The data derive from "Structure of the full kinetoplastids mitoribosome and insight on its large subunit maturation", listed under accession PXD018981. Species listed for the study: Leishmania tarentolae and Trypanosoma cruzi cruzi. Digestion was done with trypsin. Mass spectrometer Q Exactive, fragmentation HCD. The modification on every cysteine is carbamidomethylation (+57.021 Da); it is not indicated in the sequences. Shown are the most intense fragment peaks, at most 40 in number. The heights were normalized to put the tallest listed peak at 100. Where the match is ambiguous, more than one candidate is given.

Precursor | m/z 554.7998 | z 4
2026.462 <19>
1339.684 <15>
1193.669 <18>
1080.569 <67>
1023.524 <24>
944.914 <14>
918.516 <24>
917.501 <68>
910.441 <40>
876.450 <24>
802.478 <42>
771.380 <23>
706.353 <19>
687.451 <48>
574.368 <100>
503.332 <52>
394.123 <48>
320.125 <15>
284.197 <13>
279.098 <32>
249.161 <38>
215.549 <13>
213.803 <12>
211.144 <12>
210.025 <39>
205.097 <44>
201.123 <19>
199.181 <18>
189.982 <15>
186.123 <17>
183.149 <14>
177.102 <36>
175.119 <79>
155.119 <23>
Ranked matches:
#1 FGGGKTTGFGLIYDDLASLKR 0.99
Mods: none | Molecular formula: C101H158N26O30 | Monoisotopic mass: 2215.1637 Da | Precursor error: +2.9 ppm | Backbone bonds with an ion: 11 of 20 | Order not fixed by the main ion series: F1-G2, G3-G8, F9-G10, S18-K20
Peak identities: 175.119 y1 | 177.102 a2 | 186.123 int GK | 201.123 int SL | 205.097 b2 | 279.098 int YD | 284.197 int GLI | 394.123 int YDD | 503.332 y4 | 574.368 y5 | 687.451 y6 | 706.353 b8 | 802.478 y7 | 910.441 b10 | 917.501 y8 | 1023.524 b11 | 1080.569 y9